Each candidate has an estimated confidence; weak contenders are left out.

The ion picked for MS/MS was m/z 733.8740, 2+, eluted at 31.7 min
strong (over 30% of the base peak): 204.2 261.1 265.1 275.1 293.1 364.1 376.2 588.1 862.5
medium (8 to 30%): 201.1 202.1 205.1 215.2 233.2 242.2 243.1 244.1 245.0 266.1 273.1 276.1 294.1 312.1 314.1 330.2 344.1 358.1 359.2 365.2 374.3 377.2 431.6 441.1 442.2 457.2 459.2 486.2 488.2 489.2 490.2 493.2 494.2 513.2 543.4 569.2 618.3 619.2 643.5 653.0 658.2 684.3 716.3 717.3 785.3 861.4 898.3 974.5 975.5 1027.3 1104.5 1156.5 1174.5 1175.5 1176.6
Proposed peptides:
1. YEAEIKDELTAGK (very strong, 99%)
Elemental formula: C64H103N15O24
Mass error: +2.3 ppm
Explained intensity: 44%
Protein's organism: Bacillus subtilis
Labelled peaks: 204.2 is y2 | 275.1 is y3 | 376.2 is y4 | 489.2 is y5 | 618.3 is y6 | 861.4 is y8 | 974.5 is y9 | 588.1 is y11++ | 293.1 is b2 | 364.1 is b3 | 493.2 is b4 | 717.3 is b6-NH3 | 1175.5 is b10-NH3 | 265.1 is a2 | 716.3 is b6-H2O or y7-NH3 | 1174.5 is y11 or b10-H2O | 1176.6 is b10-NH3 13C

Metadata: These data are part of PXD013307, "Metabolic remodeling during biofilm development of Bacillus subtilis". The sample material stems from Bacillus subtilis subsp. subtilis NCIB 3610 = ATCC 6051 = DSM 10. Conditions of this sample: strain: NCIB 3610; material: pellicle biofilm cells; time: 28 h. Enzyme: trypsin. Fragmented using HCD. Fragment masses are of low resolution, good to about 0.5 m/z.